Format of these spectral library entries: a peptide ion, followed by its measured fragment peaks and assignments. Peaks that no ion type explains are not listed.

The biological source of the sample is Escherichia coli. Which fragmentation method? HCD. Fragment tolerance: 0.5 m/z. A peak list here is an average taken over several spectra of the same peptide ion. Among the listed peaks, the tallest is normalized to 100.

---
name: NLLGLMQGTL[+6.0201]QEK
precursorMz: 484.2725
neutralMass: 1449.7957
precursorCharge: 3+
MZ: [200.3,228.1,258.1,341.3,370.3,381.3,398.3,399.3,494.3,511.3,512.3,523.4,624.4,625.4,681.4,682.4,809.4,810.4,940.5,941.5]
y: [62,42,14,31,12,18,56,17,18,37,17,39,22,12,100,32,23,12,15,10]
assignment: ["a2","b2","y2-H2O","y6++ or b3","a4","b4-NH3","b4","b4 M+1","b5-NH3","b5","b5 M+1","y4","y5","y5 M+1","y6","y6 M+1","y7","y7 M+1","y8","y8 M+1"]
Confidence: high